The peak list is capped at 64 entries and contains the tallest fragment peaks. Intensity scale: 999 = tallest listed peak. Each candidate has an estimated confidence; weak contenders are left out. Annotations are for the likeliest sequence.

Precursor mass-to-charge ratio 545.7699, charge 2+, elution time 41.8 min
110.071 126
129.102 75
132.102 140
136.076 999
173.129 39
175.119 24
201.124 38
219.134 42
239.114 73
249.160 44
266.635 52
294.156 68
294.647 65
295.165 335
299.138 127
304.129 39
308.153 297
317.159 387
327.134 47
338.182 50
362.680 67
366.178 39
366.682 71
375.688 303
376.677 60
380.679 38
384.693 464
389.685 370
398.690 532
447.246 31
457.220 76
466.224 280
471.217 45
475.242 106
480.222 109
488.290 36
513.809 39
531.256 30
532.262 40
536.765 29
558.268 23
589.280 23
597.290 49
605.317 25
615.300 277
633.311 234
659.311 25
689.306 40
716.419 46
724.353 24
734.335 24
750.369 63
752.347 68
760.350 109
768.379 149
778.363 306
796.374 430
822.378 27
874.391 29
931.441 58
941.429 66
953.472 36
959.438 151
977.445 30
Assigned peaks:
imm. H: 110.07
y1: 132.10
imm. Y: 136.08
internal TV-CO: 173.13
internal TV: 201.12
b2: 239.11
b5++: 266.64
internal VHG: 294.16
y2: 295.17
internal YY-CO: 299.14
b6-H2O++: 308.15
b6++: 317.16
internal YY: 327.13
b3: 338.18
b7-H2O++: 389.69
b7++: 398.69
a4: 447.25
b8-H2O++: 471.22
b4: 475.24
b8++: 480.22
b5: 532.26
precursor-H2O++: 536.77
a6: 605.32
b6-H2O: 615.30
b6: 633.31
a7: 768.38
b7-H2O: 778.36
b7: 796.37
a8: 931.44
b8-H2O: 941.43
y8: 953.47
b8: 959.44
Suggested sequence: HTVHGTYYI
Confidence: high, 99%
Modified residues: none | Precursor error: +0.8 ppm | Backbone bonds with an ion: 8 of 8 | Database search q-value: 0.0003 | Protein: Biotinidase (BTD, P43251) | Precursor neutral mass: 1089.525 Da

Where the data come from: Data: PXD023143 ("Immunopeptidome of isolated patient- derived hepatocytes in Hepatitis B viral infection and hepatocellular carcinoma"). This sample is of Homo sapiens origin. Sample details: extract: HLA-I bound peptides (immunoprecipitation). A protease was not used on the sample before the peptides were measured. MS2 spectra: HCD, acquired on Orbitrap Fusion Lumos.